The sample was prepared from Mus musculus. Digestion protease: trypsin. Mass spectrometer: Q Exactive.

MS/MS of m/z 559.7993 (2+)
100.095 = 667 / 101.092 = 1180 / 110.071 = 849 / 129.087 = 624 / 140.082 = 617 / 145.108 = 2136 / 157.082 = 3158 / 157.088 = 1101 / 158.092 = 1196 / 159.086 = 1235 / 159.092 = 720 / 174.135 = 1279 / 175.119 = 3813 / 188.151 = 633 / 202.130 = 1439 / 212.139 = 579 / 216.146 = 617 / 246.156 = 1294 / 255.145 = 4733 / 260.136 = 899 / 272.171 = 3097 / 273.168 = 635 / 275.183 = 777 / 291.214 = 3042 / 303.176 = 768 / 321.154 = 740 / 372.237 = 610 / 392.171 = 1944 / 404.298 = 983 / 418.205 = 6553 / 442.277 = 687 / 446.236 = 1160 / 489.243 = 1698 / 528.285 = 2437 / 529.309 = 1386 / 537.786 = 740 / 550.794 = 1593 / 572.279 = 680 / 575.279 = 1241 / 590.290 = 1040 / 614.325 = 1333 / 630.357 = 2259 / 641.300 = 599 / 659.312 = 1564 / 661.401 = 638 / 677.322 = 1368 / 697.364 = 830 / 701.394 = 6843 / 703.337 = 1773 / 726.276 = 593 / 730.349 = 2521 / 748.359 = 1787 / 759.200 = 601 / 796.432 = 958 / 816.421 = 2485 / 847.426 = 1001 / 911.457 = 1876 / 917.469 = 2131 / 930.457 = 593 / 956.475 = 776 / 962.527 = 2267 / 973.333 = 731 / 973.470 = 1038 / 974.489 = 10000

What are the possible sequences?
(itraq4)-GTDATSAVPR (0.99)

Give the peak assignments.
y7	701.394
b3	418.205
y2-NH3	255.145
y1	175.119
y2	272.171
b7-H2O	730.349
y8	816.421
y6	630.357
tag ion	145.108
y9	917.469
b7	748.359
b4	489.243
precursor-H2O 2+	550.794
b6-H2O	659.312
b1	202.130
y5	529.309
b6	677.322
a1	174.135
y1-NH3	158.092
b5	590.290
b8	847.426
a2	275.183
b2	303.176
y4	442.277
b5-H2O	572.279

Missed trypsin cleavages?
Missed sites: 0.

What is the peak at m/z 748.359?
That peak, m/z 748.359, is b7: the first 7 residues (GTDATSA), charge 1+.